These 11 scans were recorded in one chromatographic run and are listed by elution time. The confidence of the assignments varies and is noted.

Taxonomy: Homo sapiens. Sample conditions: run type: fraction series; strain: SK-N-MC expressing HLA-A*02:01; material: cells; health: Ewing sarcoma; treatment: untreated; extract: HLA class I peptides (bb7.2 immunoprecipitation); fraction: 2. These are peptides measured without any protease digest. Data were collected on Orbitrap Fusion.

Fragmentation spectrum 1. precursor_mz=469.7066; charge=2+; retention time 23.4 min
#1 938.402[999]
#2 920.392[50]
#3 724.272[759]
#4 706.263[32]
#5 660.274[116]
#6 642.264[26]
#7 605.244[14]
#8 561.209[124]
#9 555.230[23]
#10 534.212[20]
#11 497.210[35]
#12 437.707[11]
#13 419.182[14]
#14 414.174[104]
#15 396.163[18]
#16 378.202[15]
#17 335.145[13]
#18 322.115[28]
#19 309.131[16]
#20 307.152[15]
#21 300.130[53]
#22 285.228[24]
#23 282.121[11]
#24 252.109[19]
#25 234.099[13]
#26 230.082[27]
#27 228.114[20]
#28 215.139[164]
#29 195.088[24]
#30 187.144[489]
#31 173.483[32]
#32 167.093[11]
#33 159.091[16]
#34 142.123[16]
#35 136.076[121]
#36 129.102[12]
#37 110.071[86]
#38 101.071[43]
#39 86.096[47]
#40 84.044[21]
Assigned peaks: imm. L/I 86.096 | imm. H 110.071 | imm. Y 136.076 | internal GH-28 167.093 | a2 187.144 | internal GH 195.088 | b2 215.139 | internal GGH 252.109 | y3-18 282.121 | y3 300.130 | internal GGHG 309.131 | b3 378.202 | y5-18 396.163 | y5 414.174 | y8(2+) 419.182 | parent-64(2+) 437.707 | y6-64 497.210 | y6 561.209 | y7-64 660.274 | y7-18 706.263 | y7 724.272 | parent 938.402
What it could be:
1. TLYM[Oxidation]GGHGS, confident, 99%
Mods: oxidation on M4; Precursor mass error: +2.4 ppm; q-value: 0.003; Protein's organism: Homo sapiens; Residues whose order the peaks leave open: H7-S9

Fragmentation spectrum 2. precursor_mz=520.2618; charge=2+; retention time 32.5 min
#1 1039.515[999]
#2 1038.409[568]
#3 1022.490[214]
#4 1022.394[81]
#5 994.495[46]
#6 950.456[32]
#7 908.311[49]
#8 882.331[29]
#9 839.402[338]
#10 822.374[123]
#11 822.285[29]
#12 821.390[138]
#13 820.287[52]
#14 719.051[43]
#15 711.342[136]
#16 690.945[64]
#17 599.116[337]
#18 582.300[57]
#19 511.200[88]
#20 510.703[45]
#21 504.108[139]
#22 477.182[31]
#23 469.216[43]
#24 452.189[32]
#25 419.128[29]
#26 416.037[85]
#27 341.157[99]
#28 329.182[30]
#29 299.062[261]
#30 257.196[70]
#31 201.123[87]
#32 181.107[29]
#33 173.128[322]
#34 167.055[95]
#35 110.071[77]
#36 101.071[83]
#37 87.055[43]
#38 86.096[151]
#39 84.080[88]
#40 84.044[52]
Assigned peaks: imm. E-18 84.044 | imm. L/I 86.096 | imm. N 87.055 | imm. Q 101.071 | imm. H 110.071 | a2 173.128 | b2 201.123 | b3 329.182 | y3 341.157 | y4-17 452.189 | y4 469.216 | y5 582.300 | y6 711.342 | y7-18 821.390 | y7-17 822.374 | y7 839.402 | parent 1039.515
What it could be:
1. SLQELQHNA, confident, 99%
Mods: none; Precursor mass error: -0.4 ppm; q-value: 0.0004; Protein's organism: Homo sapiens; Residues whose order the peaks leave open: S1-L2, H7-A9

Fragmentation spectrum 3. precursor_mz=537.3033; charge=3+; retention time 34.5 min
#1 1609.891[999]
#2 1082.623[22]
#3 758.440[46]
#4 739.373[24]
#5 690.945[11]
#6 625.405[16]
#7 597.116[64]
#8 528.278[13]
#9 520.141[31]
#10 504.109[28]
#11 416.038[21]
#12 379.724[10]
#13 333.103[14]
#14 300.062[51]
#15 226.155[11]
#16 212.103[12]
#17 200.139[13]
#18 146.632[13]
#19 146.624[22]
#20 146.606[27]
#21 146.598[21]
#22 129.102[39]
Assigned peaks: y7(2+) 379.724 | b5 528.278 | b7 739.373 | y7 758.440 | y10 1082.623 | parent 1609.891
What it could be:
1. [Acetyl]-AAKSQPNIPKAKSLD, tentative, 60%

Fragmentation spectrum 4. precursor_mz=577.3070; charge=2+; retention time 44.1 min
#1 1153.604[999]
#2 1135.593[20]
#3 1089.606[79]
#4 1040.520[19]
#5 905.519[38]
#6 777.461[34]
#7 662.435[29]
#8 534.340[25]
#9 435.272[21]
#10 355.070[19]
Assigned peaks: y3 435.272 | y4 534.340 | y5 662.435 | y6 777.461 | y7 905.519 | parent 1153.604
What it could be:
1. M[Oxidation]TQDKVFRL, fairly confident, 90%
Mods: oxidation on M1; Precursor mass error: +2.9 ppm; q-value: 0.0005; Protein's organism: Homo sapiens; Residues whose order the peaks leave open: M1-T2, F7-L9

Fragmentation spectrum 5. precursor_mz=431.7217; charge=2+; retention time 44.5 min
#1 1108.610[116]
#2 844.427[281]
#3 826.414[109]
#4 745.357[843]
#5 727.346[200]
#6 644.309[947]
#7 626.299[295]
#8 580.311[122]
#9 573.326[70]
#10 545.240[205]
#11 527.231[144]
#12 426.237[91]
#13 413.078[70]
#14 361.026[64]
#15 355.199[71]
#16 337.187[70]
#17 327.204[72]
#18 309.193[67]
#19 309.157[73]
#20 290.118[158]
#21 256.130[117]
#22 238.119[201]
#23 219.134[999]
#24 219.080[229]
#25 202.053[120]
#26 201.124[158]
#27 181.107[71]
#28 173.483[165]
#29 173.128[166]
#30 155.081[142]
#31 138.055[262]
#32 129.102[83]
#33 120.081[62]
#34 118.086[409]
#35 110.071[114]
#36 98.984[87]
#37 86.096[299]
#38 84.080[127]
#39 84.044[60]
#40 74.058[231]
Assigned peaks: y1 118.086 | b2-64 155.081 | y2-18 201.124 | b2 219.080 | y2 219.134 | internal PGT-18 238.119 | internal PGT 256.130 | b3 290.118 | internal PGTV 355.199 | b6-18 527.231 | b6 545.240 | y6 573.326 | b7-64 580.311 | b7-18 626.299 | b7 644.309 | b8-18 727.346 | b8 745.357
What it could be:
1. AM[Oxidation]APGTVTV, confident, 99%
Mods: oxidation on M2; Precursor mass error: +2.6 ppm; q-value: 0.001; Protein's organism: Homo sapiens; Residues whose order the peaks leave open: A1-M2, P4-T6

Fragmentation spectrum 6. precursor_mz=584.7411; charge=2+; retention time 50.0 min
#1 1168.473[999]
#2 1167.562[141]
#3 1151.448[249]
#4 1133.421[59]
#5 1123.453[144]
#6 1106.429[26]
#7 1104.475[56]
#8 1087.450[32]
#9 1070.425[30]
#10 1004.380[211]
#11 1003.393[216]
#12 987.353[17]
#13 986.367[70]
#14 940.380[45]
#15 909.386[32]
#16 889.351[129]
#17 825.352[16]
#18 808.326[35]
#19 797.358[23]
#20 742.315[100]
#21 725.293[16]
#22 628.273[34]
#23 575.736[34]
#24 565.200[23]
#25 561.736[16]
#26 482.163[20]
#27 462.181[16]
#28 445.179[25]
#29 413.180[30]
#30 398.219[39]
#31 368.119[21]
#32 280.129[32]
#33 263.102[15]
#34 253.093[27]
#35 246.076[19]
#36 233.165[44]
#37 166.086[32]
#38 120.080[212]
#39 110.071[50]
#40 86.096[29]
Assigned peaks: imm. L/I 86.096 | imm. H 110.071 | imm. F 120.080 | y1 166.086 | a2 233.165 | y2-17 263.102 | y2 280.129 | internal HDD 368.119 | b3 398.219 | b7(2+) 445.179 | internal HDDN 482.163 | parent-18(2+) 575.736 | b5 628.273 | b6-17 725.293 | b6 742.315 | b7-64 825.352 | b7 889.351 | b8-17 986.367 | b8 1003.393 | y8-17 1004.380 | parent 1168.473
What it could be:
1. FLHDDNM[Oxidation]NF, confident, 99%
Mods: oxidation on M7; Precursor mass error: +1.8 ppm; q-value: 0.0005; Protein's organism: Homo sapiens; Residues whose order the peaks leave open: F1-H3

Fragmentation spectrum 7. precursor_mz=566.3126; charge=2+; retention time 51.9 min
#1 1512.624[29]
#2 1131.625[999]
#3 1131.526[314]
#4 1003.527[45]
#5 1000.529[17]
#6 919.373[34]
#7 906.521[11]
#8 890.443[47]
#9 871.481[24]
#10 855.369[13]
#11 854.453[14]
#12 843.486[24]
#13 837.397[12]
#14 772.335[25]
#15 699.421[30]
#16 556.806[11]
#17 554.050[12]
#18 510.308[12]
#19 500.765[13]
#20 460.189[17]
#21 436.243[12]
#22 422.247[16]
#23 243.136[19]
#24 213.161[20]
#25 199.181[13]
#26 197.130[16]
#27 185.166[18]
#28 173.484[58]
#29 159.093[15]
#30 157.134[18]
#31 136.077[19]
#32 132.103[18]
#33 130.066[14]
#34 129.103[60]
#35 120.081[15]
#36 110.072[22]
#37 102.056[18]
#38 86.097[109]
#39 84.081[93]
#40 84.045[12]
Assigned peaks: imm. E-18 84.045 | imm. K-17 84.081 | imm. L/I 86.097 | imm. E 102.056 | y1 132.103 | imm. W 159.093 | y2-18 243.136 | b7(2+) 436.243 | b8(2+) 500.765 | a7 843.486 | b7-17 854.453 | b7 871.481 | y7 890.443 | b8 1000.529 | y8 1003.527 | parent 1131.625
What it could be:
1. KLARESWEL, fairly confident, 90%
Mods: none; Precursor mass error: +2.0 ppm; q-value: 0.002; Protein's organism: Homo sapiens; Residues whose order the peaks leave open: A3-W7

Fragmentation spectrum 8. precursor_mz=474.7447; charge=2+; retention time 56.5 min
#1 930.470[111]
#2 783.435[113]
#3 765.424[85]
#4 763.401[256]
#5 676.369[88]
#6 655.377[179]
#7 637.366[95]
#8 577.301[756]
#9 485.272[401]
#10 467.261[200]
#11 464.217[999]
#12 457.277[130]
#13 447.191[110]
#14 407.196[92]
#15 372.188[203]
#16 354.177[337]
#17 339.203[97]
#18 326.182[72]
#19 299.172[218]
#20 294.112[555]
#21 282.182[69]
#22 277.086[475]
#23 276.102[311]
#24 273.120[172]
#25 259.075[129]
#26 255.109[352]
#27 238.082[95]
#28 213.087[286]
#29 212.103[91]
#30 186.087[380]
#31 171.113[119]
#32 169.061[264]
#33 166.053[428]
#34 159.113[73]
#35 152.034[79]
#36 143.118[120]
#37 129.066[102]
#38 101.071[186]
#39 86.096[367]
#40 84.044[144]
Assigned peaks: imm. Q-17 84.044 | imm. L/I 86.096 | imm. Q 101.071 | internal IG-28 143.118 | y1 166.053 | b2-17 169.061 | internal IG 171.113 | b2 186.087 | b3-18 255.109 | b3 273.120 | y2-18 276.102 | y2-17 277.086 | y2 294.112 | internal GLQ 299.172 | b4-18 354.177 | b4 372.188 | y3 407.196 | y4-17 447.191 | a5 457.277 | y4 464.217 | b5-18 467.261 | b5 485.272 | y5 577.301 | b7-18 637.366 | b7 655.377 | y6 676.369 | y7 763.401 | b8-18 765.424 | b8 783.435
What it could be:
1. GQSVIGLQM[Oxidation], confident, 99%
Mods: oxidation on M9; Precursor mass error: +0.2 ppm; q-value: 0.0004; Protein's organism: Homo sapiens; Residues whose order the peaks leave open: G1-Q2

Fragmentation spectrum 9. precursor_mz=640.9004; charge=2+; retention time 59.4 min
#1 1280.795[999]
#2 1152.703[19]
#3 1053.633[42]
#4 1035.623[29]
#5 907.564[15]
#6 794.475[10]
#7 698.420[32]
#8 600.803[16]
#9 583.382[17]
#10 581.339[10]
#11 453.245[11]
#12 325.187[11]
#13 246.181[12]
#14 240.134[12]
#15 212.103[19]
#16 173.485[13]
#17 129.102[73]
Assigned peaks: y2 246.181 | b5 583.382 | y6 698.420 | b7 794.475 | b8 907.564 | b9 1035.623 | y9 1053.633 | y10 1152.703 | parent 1280.795
What it could be:
1. KVIELPNIQKV, fairly confident, 90%
Mods: none; Precursor mass error: -0.1 ppm; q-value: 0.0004; Protein's organism: Homo sapiens; Residues whose order the peaks leave open: I3-L5, P6-N7, K10-V11

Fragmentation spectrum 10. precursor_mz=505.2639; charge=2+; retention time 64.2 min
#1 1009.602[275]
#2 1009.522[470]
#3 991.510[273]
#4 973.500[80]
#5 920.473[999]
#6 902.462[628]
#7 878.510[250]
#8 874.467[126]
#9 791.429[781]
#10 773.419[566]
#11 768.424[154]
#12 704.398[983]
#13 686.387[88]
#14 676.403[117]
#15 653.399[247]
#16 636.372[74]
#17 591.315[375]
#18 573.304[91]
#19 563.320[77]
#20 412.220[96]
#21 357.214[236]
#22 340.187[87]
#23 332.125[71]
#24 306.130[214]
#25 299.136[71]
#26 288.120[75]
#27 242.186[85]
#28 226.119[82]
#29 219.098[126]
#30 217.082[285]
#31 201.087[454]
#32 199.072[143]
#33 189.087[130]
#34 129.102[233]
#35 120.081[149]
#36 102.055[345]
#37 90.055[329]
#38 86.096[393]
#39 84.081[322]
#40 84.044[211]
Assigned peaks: imm. E-18 84.044 | imm. K-17 84.081 | imm. L/I 86.096 | y1 90.055 | imm. E 102.055 | imm. F 120.081 | internal SE-28 189.087 | internal SE-18 199.072 | y2-18 201.087 | internal SE 217.082 | y2 219.098 | b2 242.186 | y3-18 288.120 | y3 306.130 | b3-17 340.187 | b3 357.214 | a5 563.320 | b5-18 573.304 | b5 591.315 | a6 676.403 | b6-18 686.387 | b6 704.398 | b7-18 773.419 | b7 791.429 | b8-18 902.462 | b8 920.473 | parent 1009.522
What it could be:
1. KLDSFLSEA, confident, 99%
Mods: none; Precursor mass error: +0.5 ppm; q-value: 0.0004; Protein's organism: Homo sapiens; Residues whose order the peaks leave open: K1-L2, S4-F5

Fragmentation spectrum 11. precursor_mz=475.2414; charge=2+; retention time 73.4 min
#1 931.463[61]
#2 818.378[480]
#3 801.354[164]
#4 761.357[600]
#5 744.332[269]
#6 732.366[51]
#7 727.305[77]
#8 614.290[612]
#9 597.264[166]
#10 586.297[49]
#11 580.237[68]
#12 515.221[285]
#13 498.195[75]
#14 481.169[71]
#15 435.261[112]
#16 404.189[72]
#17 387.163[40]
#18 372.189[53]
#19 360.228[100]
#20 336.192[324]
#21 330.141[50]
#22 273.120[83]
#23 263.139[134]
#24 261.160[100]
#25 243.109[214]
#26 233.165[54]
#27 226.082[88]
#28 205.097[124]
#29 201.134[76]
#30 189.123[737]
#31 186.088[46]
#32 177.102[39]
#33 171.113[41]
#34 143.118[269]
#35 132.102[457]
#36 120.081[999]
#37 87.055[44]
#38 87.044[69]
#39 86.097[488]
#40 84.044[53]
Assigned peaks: imm. Q-17 84.044 | imm. L/I 86.097 | a1 87.055 | imm. F 120.081 | y1 132.102 | y2-18 171.113 | internal FG-28 177.102 | internal GQ 186.088 | y2 189.123 | internal FG 205.097 | b2-17 226.082 | b2 243.109 | internal QSG 273.120 | b3 330.141 | y3 336.192 | internal SGQV 372.189 | b4 387.163 | y4 435.261 | b5-17 498.195 | b5 515.221 | a6 586.297 | b6-17 597.264 | b6 614.290 | b7-17 744.332 | b7 761.357 | b8-17 801.354 | b8 818.378
What it could be:
1. NQSGQVFGL, confident, 99%
Mods: none; Precursor mass error: +1.8 ppm; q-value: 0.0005; Protein's organism: Homo sapiens; Residues whose order the peaks leave open: N1-Q2